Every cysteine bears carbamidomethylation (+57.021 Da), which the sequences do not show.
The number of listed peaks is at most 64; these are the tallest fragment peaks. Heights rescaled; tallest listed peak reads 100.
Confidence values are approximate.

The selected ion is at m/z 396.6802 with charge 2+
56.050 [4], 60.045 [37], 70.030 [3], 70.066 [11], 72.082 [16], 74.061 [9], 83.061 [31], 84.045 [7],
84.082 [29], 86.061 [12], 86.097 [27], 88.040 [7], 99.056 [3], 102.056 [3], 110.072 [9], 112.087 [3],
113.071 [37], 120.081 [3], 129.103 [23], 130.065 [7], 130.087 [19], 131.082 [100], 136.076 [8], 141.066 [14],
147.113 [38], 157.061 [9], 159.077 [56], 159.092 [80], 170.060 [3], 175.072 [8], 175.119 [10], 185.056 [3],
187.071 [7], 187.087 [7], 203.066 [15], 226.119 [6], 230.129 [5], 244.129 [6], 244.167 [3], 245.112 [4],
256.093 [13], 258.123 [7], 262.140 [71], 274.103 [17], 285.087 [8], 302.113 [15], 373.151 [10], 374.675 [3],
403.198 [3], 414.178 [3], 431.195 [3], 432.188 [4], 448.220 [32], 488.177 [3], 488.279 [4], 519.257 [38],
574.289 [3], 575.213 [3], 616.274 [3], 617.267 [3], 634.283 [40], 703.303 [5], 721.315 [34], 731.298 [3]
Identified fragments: imm. S (60.045); imm. K-17 (84.082); imm. D (88.040); y1-18 (129.103); y1-17 (130.087); a2 (131.082); b2-18 (141.066); y1 (147.113); b2 (159.077); imm. W (159.092); internal SD-28 (175.072); internal SD-18 (185.056); internal DA (187.071); internal SD (203.066); internal AW-28 (230.129); y2-18 (244.129); y2-17 (245.112); b3-18 (256.093); internal AW (258.123); y2 (262.140); b3 (274.103); internal WD (302.113); internal DAW (373.151); y3-17 (431.195); y3 (448.220); internal DAWD (488.177); y4 (519.257); y5-18 (616.274); y5 (634.283); y6-18 (703.303); y6 (721.315)
Interpretation: ASDAWDK
How sure: 99%
Close rivals: none
Formula: C34H49N9O13 | Monoisotopic mass: 791.3450 Da | Intensity explained: 74% | Bonds covered: 6 of 6 | Observed mass: 791.346 Da | Residues whose order the peaks leave open: none

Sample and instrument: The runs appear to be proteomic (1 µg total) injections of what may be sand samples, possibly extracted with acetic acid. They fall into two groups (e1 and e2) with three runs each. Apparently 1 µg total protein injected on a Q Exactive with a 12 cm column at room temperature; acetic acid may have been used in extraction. Proteolysis was carried out with trypsin. Peptide fragmentation: HCD.